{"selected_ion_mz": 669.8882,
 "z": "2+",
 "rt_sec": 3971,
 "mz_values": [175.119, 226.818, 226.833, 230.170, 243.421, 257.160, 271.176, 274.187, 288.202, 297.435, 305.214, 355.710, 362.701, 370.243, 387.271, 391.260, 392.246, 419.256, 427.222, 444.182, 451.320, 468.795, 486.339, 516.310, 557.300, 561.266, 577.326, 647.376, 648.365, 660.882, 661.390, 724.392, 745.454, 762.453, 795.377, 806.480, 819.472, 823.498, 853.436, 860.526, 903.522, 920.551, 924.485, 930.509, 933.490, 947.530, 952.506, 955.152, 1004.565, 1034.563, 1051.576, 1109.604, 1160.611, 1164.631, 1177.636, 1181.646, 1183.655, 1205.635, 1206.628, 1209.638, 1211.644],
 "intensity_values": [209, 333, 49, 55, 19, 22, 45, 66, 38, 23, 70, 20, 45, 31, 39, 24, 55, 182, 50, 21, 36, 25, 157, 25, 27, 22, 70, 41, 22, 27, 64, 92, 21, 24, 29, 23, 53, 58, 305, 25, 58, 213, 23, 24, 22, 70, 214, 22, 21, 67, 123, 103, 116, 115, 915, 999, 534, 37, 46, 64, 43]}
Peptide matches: {"(+304.21)-SQGFEVVLR": "99%"}
Chemical formula: C54[13C]7H100N14[15N]2O17
Calculated mass: 1337.7628 Da
Precursor mass error: -0.7 ppm
Intensity explained: 26%
Cleavages seen: 8 of 8
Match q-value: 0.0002
Protein match: MnmC-like methyltransferase domain-containing protein (Bd1986, Q6MLM1)
Organism: Bdellovibrio bacteriovorus
Neutral mass: 1337.762 Da
Peak annotations:
| m/z | ion |
|---|---|
| 175.119 | y1 |
| 288.202 | y2 |
| 387.271 | y3 |
| 486.339 | y4 |
| 762.453 | y6 |
| 819.472 | y7 |
| 947.530 | y8 |
| 392.246 | b1 |
| 577.326 | b3 |
| 724.392 | b4 |
| 853.436 | b5 |
| 952.506 | b6 |
| 1051.576 | b7 |
| 271.176 | y2-NH3 |
| 370.243 | y3-NH3 |
| 930.509 | y8-NH3 |
| 660.882 | prec-H2O^2+ |
| 305.214 | cleaved tag |

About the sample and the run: Species: Bdellovibrio bacteriovorus HD100. Sample conditions: strain: HD100 and K-12 MG1655; material: cell pellet; genotype: wild type; medium: Ca/HEPES buffer. Cleavage enzyme: trypsin. For these measurements the instrument was Orbitrap Fusion Lumos.